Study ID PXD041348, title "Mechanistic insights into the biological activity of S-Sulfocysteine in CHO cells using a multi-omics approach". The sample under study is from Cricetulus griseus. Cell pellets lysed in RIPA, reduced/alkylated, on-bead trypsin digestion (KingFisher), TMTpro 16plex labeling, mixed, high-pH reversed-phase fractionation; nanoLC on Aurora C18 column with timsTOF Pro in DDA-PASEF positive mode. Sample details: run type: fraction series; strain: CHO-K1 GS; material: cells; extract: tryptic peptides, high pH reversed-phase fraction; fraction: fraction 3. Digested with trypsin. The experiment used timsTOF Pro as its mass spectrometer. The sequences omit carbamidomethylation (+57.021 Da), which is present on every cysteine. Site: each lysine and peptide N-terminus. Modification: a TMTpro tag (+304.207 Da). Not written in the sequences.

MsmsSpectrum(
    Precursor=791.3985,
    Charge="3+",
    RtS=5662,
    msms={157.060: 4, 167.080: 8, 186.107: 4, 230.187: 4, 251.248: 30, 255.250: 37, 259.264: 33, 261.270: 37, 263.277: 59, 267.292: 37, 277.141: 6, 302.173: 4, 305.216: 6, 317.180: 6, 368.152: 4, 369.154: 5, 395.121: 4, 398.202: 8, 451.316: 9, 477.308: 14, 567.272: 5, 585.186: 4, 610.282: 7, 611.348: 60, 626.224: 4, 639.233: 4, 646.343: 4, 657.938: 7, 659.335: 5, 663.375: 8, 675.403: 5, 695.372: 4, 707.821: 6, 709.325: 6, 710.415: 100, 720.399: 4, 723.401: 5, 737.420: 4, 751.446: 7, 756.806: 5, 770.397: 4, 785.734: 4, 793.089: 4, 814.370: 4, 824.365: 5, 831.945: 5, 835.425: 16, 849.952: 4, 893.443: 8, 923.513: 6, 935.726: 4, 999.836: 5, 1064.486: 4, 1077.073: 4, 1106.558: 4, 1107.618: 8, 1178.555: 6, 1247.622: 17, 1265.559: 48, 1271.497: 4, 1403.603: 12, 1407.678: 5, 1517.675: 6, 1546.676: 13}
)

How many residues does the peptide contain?
17 amino acid residues.

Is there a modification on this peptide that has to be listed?
No, there is none to report.

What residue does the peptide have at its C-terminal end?
Lysine, K.

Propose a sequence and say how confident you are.
1) ATWGDGGDNSPSNVVCK - 0.99

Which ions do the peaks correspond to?
y1+	451.316
y2+	611.348
y3+	710.415
y5+	923.513
y7+	1107.618
b2+	477.308
b3+	663.375
b4+	720.399
b5+	835.425
b8+	1064.486
b9+	1178.555
b10+	1265.559
y9-NH3++	646.343
b13-NH3+	1546.676
parent-NH3+++	785.734
internal PSNV	398.202

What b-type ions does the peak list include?
b2, b3, b4, b5, b8, b9 and b10.

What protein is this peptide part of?
Synaptosomal-associated protein (A0A8C2N1W2), residues 112 to 128; the same sequence is also encoded elsewhere (other genes: 2).

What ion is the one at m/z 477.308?
The ion at m/z 477.308 is b2+, corresponding to the first 2 residues (AT), charge 1+.

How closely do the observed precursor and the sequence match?
Theoretical m/z 791.3981; mass error +0.6 ppm.